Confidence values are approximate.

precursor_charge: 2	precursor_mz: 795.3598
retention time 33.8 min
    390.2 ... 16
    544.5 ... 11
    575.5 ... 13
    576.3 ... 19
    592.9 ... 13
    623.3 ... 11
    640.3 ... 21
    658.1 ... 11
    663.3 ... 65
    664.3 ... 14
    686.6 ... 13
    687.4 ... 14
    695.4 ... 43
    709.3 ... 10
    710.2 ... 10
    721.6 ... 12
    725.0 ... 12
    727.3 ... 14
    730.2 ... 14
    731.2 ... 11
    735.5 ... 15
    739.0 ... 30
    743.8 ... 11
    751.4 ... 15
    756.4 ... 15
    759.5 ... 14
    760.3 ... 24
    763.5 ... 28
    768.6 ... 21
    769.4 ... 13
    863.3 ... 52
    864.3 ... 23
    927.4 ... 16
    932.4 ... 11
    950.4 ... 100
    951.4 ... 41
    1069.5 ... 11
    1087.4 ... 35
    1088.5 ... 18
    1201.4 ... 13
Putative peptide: LSGMNHSAESWGTGR (99%)
PTMs: none
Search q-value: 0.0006
Protein match: 60S ribosomal protein L4 (TCDM_04279, V5BH60)
Position in protein: 115-129
Taxon: Trypanosoma cruzi
Measured neutral mass: 1588.705 Da
Order not fixed by the main ion series: G3-M4, A8-E9, G12-R15
Marked peaks:
| m/z | ion |
|---|---|
| 390.2 | y4 |
| 544.5 | y10++ |
| 576.3 | y5 |
| 623.3 | b6-NH3 |
| 640.3 | b6 |
| 663.3 | y6 |
| 664.3 | y6 iso1 |
| 695.4 | y13++ |
| 709.3 | b7-H2O |
| 727.3 | b7 |
| 739.0 | y14++ |
| 863.3 | y8 |
| 864.3 | y8 iso1 |
| 927.4 | b9 |
| 932.4 | y9-H2O |
| 950.4 | y9 |
| 951.4 | y9 iso1 |
| 1069.5 | y10-H2O |
| 1087.4 | y10 |
| 1088.5 | y10 iso1 |
| 1201.4 | y11 |

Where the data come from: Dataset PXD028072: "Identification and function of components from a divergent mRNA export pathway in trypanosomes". Source organism: Trypanosoma cruzi Dm28c. Conditions of this sample: strain: Dm28c; treatment: pull-down bait TcSub2. The peptides come from proteins digested with trypsin. Source instrument: LTQ Orbitrap XL ETD. Fragment masses are of low resolution, good to about 0.5 m/z.